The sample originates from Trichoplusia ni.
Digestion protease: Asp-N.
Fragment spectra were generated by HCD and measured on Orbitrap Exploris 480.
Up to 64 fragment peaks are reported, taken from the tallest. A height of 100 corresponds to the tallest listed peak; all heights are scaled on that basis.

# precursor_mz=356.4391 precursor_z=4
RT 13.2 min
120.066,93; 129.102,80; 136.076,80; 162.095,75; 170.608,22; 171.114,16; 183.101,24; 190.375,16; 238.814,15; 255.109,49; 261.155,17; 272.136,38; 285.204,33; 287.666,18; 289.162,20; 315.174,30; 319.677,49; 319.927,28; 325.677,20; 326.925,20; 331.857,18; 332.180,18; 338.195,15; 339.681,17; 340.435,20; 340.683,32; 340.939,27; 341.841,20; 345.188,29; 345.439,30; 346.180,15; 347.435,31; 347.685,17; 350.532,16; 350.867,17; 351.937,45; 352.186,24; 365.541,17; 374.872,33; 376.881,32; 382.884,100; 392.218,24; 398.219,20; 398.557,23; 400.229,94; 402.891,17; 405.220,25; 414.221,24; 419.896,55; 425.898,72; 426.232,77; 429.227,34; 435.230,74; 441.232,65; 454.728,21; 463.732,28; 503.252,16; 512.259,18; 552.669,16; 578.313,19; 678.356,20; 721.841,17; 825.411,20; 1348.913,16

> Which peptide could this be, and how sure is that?
DRKPTEKRYET (confidence 0.99)

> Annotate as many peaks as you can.
120.066: y1
825.411: y6
463.732: y7^2
512.259: y8^2
341.841: y8^3
272.136: b2
400.229: b3
392.218: b9^3
435.230: b10^3
678.356: y5-18
339.681: y5-18^2
454.728: y7-18^2
503.252: y8-18^2
255.109: b2-17
351.937: p-18^4
352.186: p-17^4
136.076: imm. Y

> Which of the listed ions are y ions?
y1, y6, y7 and y8.